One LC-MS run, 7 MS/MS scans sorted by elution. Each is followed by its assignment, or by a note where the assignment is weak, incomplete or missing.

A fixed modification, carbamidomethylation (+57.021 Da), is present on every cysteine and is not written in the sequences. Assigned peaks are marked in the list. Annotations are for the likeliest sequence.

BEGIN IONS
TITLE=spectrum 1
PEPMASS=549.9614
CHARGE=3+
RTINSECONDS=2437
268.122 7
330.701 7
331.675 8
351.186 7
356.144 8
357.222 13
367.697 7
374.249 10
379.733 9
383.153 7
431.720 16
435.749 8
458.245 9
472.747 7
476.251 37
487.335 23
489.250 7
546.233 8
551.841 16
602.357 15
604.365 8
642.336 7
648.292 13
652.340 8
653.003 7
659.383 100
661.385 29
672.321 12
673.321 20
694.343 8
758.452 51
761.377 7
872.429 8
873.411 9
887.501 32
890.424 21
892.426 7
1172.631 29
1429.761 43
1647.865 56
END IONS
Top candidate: no reliable match

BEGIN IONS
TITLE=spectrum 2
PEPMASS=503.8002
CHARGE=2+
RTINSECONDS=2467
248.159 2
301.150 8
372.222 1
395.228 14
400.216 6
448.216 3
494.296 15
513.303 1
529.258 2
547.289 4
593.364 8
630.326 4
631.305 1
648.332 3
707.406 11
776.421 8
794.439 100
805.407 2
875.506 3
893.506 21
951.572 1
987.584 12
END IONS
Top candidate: none found

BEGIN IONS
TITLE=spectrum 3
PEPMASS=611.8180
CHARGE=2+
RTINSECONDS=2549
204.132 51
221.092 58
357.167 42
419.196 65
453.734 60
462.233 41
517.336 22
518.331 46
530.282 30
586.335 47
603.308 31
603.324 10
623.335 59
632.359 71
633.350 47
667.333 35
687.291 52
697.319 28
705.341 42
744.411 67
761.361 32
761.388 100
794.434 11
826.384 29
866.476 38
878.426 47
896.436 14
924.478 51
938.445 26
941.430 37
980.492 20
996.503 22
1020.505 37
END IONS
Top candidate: unassigned

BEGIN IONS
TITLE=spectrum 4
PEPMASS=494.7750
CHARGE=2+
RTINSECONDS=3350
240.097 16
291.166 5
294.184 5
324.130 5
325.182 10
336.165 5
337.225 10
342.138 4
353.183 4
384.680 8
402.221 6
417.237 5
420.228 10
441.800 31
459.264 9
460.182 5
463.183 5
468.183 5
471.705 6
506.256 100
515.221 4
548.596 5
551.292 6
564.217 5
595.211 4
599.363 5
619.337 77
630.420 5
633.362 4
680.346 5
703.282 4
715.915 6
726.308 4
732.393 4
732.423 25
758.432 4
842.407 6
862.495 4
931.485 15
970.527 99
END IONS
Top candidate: unassigned

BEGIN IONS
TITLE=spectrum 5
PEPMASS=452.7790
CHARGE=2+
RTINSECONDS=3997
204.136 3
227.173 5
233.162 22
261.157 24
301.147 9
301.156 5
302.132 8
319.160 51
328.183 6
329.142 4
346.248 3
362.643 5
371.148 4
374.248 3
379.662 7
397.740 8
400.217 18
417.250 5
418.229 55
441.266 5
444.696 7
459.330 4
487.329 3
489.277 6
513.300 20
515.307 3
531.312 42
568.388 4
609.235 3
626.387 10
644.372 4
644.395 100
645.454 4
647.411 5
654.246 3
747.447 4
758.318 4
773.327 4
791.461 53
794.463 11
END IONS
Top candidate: unassigned

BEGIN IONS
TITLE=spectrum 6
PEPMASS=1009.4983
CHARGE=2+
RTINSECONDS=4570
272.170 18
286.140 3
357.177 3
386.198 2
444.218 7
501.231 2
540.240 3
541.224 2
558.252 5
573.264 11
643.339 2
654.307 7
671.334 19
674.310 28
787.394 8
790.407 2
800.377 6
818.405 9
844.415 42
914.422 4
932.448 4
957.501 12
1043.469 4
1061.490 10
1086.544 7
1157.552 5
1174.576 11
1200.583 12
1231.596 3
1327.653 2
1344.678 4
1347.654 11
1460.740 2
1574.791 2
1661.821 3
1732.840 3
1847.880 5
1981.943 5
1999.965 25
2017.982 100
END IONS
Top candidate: unidentified

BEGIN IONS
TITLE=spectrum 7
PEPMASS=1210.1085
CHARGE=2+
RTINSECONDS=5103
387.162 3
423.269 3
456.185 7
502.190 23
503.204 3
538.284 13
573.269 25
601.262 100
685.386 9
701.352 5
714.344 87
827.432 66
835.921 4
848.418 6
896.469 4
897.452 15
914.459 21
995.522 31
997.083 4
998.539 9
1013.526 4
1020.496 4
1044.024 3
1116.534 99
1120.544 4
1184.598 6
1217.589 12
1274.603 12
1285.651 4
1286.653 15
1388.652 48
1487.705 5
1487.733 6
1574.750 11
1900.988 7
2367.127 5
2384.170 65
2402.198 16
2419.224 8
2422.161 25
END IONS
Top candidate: no peptide assigned
A peptide near this m/z would explain some peaks: QFQDVLLSVNGTPGNFYDYLK, charge 2, m/z 1209.60; its peaks: y4 538.28, y5 701.35, y6 848.42, y9 1116.53, y10 1217.59, y11 1274.60, y12 1388.65, y14 1574.75

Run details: The sample analysed here came from Flavobacterium johnsoniae. Conditions of this sample: medium: CYE medium. Digestion protease: trypsin. For these measurements the instrument was timsTOF Pro.